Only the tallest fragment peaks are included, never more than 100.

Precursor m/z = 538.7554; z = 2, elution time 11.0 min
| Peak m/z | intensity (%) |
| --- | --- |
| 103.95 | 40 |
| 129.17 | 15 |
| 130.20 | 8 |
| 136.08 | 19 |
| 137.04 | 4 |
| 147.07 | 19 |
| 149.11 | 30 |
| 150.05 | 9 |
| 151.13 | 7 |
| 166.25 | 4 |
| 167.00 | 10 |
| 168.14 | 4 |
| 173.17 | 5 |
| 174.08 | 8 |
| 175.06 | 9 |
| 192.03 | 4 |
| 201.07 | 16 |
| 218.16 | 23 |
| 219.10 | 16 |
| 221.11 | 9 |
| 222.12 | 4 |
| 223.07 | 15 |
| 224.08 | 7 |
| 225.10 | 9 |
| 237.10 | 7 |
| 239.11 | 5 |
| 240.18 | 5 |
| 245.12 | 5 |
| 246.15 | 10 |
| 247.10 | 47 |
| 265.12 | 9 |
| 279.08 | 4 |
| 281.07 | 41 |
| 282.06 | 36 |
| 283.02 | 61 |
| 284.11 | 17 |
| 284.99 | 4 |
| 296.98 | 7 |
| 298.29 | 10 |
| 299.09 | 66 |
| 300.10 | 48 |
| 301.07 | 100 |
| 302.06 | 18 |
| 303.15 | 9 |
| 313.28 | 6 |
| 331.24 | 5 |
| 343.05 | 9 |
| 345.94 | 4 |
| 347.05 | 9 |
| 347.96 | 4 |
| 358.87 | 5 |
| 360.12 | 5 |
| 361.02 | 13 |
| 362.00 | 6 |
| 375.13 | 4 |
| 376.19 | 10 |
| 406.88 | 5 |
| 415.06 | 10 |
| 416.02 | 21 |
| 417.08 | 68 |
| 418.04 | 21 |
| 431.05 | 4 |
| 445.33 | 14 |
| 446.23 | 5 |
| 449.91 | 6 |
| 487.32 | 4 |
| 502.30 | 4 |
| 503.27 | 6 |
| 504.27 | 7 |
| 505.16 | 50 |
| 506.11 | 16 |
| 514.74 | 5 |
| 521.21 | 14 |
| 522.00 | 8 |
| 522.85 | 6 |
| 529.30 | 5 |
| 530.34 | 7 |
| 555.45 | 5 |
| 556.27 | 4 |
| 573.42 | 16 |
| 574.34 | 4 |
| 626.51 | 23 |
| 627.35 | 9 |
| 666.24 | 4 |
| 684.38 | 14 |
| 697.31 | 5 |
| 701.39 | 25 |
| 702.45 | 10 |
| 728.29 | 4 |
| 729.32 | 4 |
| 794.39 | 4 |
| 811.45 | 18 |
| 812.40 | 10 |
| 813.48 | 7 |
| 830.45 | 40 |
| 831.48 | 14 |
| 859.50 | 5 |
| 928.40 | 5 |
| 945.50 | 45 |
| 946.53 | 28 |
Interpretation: MDEQQNIAK (very high)
Theoretical neutral mass: 1075.4968 Da | Precursor error: -0.5 ppm | Intensity explained: 26% | Cleavages seen: 8 of 8 | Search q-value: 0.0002 | Protein match: Valine--tRNA ligase (valS, B8I0I1) | Organism: Ruminiclostridium cellulolyticum
Fragment assignments: 129.17: y1-H2O+, 147.07: y1+, 218.16: y2+, 247.10: b2+, 313.28: y3-H2O+, 331.24: y3+, 376.19: b3+, 416.02: y7++, 445.33: y4+, 446.23: y4+ M+1, 504.27: b4+, 573.42: y5+, 574.34: y5+ M+1, 684.38: y6-NH3+, 701.39: y6+, 702.45: y6+ M+1, 728.29: b6-H2O+, 830.45: y7+, 831.48: y7+ M+1, 859.50: b7+, 945.50: y8+, 946.53: y8+ M+1

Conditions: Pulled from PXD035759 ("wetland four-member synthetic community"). Sample conditions: organism: Ruminiclostridium cellulolyticum + Desulfovibrio vulgaris + Methanospirillum hungatei + Methanosaeta concilii; strain: H10 + Hildenborough + JF-1 + GP6; material: cells (quad-culture cell pellet); medium: modified VM medium with 10 g/L cellulose. Protease: trypsin. The instrument in this experiment was LTQ Orbitrap Elite; ions were fragmented by HCD. Fragment masses are of low resolution, good to about 0.5 m/z.